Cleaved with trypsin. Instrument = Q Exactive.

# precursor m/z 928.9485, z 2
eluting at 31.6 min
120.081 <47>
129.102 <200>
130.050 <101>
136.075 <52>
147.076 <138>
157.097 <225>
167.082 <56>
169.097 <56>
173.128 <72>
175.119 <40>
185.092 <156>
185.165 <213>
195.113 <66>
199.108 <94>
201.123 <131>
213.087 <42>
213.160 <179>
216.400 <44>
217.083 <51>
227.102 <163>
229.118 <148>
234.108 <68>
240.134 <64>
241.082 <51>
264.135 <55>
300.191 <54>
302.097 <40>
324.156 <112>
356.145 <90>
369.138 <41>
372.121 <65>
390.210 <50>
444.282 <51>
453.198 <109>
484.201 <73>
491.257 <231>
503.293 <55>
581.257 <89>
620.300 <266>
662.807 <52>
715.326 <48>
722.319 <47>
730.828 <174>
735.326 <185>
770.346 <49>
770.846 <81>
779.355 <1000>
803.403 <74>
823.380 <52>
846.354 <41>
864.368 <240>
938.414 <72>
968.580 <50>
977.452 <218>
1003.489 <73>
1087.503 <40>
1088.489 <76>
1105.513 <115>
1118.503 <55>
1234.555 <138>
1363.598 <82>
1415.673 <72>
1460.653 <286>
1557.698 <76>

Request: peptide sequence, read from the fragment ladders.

Neutral precursor mass: 1855.882 Da, from m/z 928.9485 at charge 2+.

From the C-terminus, the y series, with water plus one proton (19.018) as its origin:
y1 147.076: +128.058 = Q
y2 234.108: +87.032 = S
y3 390.210: +156.102 = R
y4 491.257: +101.047 = T
y5 620.300: +129.043 = E
y6 735.326: +115.026 = D
y7 864.368: +129.042 = E
y8 977.452: +113.084 = L/I
y9 1105.513: +128.061 = Q
y10 1234.555: +129.042 = E
y11 1363.598: +129.043 = E
y12 1460.653: +97.055 = P
y13 1557.698: +97.045 = P
Last y -> MH+ (whole peptide): 299.19 = a gap, left open

b ladder as read from the N-terminus, with a proton (1.007) as the base:
b2 213.160: +212.153 = a gap that fits L/I + V (order open)
b3 300.191: +87.031 = S

That gives {212.153}SPPEEQLEDETRSQ; these steps do not settle the rest. L = Leu or Ile.

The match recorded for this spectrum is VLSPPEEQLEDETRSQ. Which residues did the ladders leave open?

VL accounts for the 212.153 gap (calc. 212.152).
The whole peptide comes to 1855.880 Da, against 1855.882 measured.

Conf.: very strong
Peak annotations: 779.355 is y13^2; 1460.653 is y12; 620.300 is y5; 864.368 is y7; 491.257 is y4; 157.097 is SP-CO internal; 977.452 is y8; 185.165 is a2; 735.326 is y6; 213.160 is b2; 730.828 is y12^2; 227.102 is PE internal; 185.092 is SP internal; 1234.555 is y10; 147.076 is y1; 201.123 is LS internal; 1105.513 is y9; 324.156 is PPE internal; 453.198 is PPEE internal; 130.050 is y1-NH3; 199.108 is PE-CO internal; 356.145 is PEE internal; 581.257 is PPEEQ internal; 1363.598 is y11; 770.846 is y13-NH3^2; 1088.489 is y9-NH3; 1557.698 is y13; 484.201 is PEEQ internal; 173.128 is LS-CO internal; 234.108 is y2; 195.113 is PP internal; 167.082 is SP-H2O internal; 300.191 is b3; 217.083 is y2-NH3; 390.210 is y3; 770.346 is y13-H2O^2; 722.319 is y12-NH3^2; 846.354 is y7-H2O; 1087.503 is y9-H2O